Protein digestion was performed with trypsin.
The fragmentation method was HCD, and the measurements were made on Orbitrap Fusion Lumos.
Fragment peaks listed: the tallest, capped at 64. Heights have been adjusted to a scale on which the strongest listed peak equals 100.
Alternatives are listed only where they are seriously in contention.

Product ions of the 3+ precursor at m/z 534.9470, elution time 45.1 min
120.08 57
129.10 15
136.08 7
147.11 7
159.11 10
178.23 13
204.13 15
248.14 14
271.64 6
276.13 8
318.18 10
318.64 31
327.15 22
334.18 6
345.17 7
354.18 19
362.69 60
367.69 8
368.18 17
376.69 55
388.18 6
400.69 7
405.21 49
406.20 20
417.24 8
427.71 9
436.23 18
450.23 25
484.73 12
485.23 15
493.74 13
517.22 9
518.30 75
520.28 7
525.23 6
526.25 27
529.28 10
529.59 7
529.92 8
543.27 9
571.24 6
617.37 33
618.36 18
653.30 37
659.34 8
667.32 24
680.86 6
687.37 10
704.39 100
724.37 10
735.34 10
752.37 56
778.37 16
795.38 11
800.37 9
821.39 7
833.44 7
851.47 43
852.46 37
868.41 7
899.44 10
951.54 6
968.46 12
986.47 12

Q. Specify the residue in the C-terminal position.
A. Lysine (K).

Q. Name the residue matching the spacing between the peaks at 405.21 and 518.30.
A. The gap equals 113.09 and corresponds to leucine or isoleucine (L/I), which has a residue mass of 113.08.

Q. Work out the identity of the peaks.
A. 147.11 (y1 +K) | 204.13 (y2 +G) | 318.18 (y3 +N) | 405.21 (y4 +S) | 518.30 (y5 +I) | 617.37 (y6 +V) | 704.39 (y7 +S) | 851.47 (y8 +F) | 653.30 (b6) | 327.15 (b6 2+) | 752.37 (b7 +V) | 376.69 (b7 2+) | 899.44 (b8 +F) | 450.23 (b8 2+) | 986.47 (b9 +S) | 493.74 (b9 2+) | 543.27 (b10 2+ +V) | 129.10 (y1-H2O) | 388.18 (y4-NH3) | 687.37 (y7-NH3) | 833.44 (y8-H2O) | 318.64 (b6-NH3 2+) | 735.34 (b7-NH3) | 367.69 (b7-H2O 2+) | 368.18 (b7-NH3 2+) | 968.46 (b9-H2O) | 484.73 (b9-H2O 2+) | 485.23 (b9-NH3 2+) | 529.28 (prec-NH3 3+) | 334.18 (internal VFS) | 120.08 (Imm-F)

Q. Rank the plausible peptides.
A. KDHSGQVFSVISNGK
How sure: 99%